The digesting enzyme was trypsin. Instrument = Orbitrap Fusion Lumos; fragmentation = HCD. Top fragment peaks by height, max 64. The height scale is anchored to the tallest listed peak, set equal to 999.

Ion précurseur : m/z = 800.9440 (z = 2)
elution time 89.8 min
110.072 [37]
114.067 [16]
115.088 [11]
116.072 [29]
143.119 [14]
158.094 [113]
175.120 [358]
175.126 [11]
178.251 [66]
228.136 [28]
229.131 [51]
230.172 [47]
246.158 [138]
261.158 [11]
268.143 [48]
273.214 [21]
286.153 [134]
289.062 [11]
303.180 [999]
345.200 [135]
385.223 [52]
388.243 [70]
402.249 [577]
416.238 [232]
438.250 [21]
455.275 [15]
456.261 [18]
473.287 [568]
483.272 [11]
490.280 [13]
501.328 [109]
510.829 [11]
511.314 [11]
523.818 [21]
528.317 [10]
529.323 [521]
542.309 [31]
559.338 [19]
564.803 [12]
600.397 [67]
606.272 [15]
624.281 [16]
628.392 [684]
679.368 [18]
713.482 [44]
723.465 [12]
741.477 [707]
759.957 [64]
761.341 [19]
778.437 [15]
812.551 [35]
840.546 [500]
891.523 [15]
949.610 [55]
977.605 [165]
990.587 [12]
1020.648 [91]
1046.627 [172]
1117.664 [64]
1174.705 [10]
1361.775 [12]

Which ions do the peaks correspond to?
y3 = 303.180, b5 = 741.477, b4 = 628.392, y4 = 402.249, y5 = 473.287, b3 = 529.323, b6 = 840.546, y1 = 175.120, b2 = 416.238, b7 = 977.605, y2 = 246.158, b1 = 345.200, y3-NH3 = 286.153, y1-NH3 = 158.094, a3 = 501.328, a2 = 388.243, a4 = 600.397, a7 = 949.610, y4-NH3 = 385.223, y2-NH3 = 229.131, intact tag = 230.172, a5 = 713.482, immonium H = 110.072, a6 = 812.551, int. AVG = 228.136, y7 = 761.341, y5-NH3 = 456.261, y6 = 624.281, b8²⁺ = 564.803, b5-H2O = 723.465, b3-H2O = 511.314, int. HC(+47.98) = 289.062

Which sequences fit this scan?
(+229.16)-DALVLVHC(+47.98)AVGAR
How sure: 90%

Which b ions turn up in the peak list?
b1, b2, b3, b4, b5, b6, b7 and b8.

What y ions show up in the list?
y1, y2, y3, y4, y5, y6 and y7.